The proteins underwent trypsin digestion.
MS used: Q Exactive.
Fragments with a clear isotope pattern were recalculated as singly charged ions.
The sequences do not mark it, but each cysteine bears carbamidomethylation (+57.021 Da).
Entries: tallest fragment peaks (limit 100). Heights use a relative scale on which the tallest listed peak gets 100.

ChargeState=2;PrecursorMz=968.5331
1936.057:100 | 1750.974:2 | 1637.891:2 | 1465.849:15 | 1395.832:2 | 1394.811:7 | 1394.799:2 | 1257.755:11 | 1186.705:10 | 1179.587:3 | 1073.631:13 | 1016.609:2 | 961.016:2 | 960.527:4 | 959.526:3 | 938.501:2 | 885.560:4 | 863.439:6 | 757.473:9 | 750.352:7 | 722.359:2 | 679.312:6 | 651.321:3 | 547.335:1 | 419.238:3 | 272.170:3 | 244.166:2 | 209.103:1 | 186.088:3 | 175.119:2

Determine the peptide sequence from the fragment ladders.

Neutral precursor mass: 1935.052 Da, from m/z 968.5331 at charge 2+.

Reading from the C-terminal end, the y series starts at water plus a proton (19.018):
y1 175.119: +156.101 = R
y2 272.170: +97.051 = P
y3 419.238: +147.068 = F
y4 547.335: +128.097 = K
y6 757.473: +210.138 = tentatively L/I + P, order unknown
y7 885.560: +128.087 = K
y8 1016.609: +131.049 = M
y9 1073.631: +57.022 = G
y10 1186.705: +113.074 = L/I
y11 1257.755: +71.050 = A
y12 1394.811: +137.056 = H
y13 1465.849: +71.038 = A
y15 1637.891: +172.042 = tentatively D + G, order unknown
y16 1750.974: +113.083 = L/I
Whole peptide (MH+) minus the last y ion: 185.08 = tentatively A + N, or G + Q, order unknown

b series from the N-terminal end, starting value H+ (1.007):
b2 186.088: +185.081 = tentatively A + N, or G + Q, order unknown
b ion 679.312: +493.224 = an unread stretch
b ion 750.352: +71.040 = A
b ion 863.439: +113.087 = L/I
b ion 1179.587: +316.148 = tentatively C(+57.02) + R, order unknown

Putting the steps together: {185.081}L{172.042}AHALGMK{210.138}KFPR. This is not a full sequence. I and L are not distinguished.

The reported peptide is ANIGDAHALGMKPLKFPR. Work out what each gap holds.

185.081: AN, 185.080 by calculation
172.042: GD, 172.048 by calculation
210.138: PL, 210.137 by calculation
The whole peptide comes to 1935.051 Da, against 1935.052 measured.

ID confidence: very high, 99%
Fragment annotation:
  175.119 y1
  186.088 b2
  209.103 internal-AH
  272.170 y2
  419.238 y3
  547.335 y4
  651.321 a7
  679.312 b7
  722.359 a8
  750.352 b8
  757.473 y6
  863.439 b9
  885.560 y7
  959.526 precursor-H2O²⁺
  1016.609 y8
  1073.631 y9
  1179.587 b12
  1186.705 y10
  1257.755 y11
  1394.811 y12
  1465.849 y13
  1637.891 y15
  1750.974 y16
  1936.057 precursor